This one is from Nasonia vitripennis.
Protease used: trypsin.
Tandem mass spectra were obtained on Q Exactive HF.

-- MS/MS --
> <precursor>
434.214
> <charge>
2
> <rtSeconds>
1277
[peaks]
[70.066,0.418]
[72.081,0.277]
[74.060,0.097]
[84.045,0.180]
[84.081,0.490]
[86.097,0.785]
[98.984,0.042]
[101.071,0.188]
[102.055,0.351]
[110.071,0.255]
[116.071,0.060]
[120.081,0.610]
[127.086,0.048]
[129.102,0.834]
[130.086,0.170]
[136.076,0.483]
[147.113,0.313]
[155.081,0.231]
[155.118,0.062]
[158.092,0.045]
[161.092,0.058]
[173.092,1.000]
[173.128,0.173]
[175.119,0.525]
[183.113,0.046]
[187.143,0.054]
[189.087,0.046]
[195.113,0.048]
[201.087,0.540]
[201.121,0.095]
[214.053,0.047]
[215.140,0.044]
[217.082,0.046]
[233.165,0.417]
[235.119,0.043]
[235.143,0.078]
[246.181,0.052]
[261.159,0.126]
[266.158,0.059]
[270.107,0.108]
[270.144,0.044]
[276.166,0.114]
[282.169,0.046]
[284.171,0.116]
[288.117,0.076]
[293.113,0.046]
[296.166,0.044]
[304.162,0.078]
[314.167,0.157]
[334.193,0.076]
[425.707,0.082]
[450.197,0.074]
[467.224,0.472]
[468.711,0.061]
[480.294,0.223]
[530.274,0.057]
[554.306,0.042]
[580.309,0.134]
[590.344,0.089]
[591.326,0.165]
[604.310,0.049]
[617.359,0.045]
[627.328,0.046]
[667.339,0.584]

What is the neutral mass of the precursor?
866.413 Da, which is the difference m/z − 1.00728 multiplied by 2.

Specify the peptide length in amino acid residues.
Residue count: 7.

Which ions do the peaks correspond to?
y1+ +R at 175.119; y2+ +E at 304.162; y3+ +Y at 467.224; y4+ +I at 580.309; y5+ +S at 667.339; b2+ +AE at 201.087; b3+ +S at 288.117; y1-NH3+ at 158.092; y3-NH3+ at 450.197; b3-H2O+ at 270.107; a2+ at 173.092; internal ES-CO at 189.087; internal ES at 217.082; internal YE at 293.113; Imm-E-H2O at 84.045; Imm-L/I at 86.097; Imm-E at 102.055; Imm-Y at 136.076

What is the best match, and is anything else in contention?
AESIYER
Confidence in the match: 99%

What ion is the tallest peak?
Peak at m/z 173.092, assigned a2+: the first 2 residues (AE), charge 1+, minus CO.

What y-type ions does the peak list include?
y1, y2, y3, y4 and y5.

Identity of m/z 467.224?
m/z 467.224 is y3+: the last 3 residues (YER), charge 1+.